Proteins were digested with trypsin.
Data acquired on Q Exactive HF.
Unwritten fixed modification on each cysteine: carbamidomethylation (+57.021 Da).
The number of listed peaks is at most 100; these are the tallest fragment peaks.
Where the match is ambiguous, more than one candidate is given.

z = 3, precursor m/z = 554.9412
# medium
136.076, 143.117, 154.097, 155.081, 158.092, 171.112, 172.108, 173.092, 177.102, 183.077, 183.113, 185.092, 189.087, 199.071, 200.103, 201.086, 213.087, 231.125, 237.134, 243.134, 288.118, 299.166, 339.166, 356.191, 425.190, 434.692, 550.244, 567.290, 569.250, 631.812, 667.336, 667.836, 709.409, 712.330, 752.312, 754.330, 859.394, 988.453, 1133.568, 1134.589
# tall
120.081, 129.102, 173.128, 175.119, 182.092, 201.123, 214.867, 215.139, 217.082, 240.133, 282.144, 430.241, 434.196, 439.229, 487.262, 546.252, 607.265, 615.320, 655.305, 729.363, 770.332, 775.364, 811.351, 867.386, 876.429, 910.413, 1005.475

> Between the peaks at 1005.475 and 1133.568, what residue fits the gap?
They sit 128.093 apart, and that matches lysine (K) (residue mass 128.095).

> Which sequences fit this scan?
LSEAEKEFNQGGPTR
Reliability: firm, 99%

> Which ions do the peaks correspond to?
imm. F 120.081
y(1)-NH3 158.092
a(2) 173.128
y(1) 175.119
b(2)-H2O 183.113
b(2) 201.123
int SEA 288.118
y(3)-NH3 356.191
y(4) 430.241
y(5) 487.262
y(10)^2 567.290
y(6) 615.320
y(11)^2 631.812
y(7)-NH3 712.330
y(7) 729.363
y(14)^2 775.364
y(8) 876.429
y(9)-NH3 988.453
y(9) 1005.475
y(10) 1133.568

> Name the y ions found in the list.
y1, y4, y5, y6, y7, y8, y9, y10, y11 and y14.

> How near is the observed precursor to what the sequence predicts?
Theory gives m/z 554.9409; the error is then +0.5 ppm.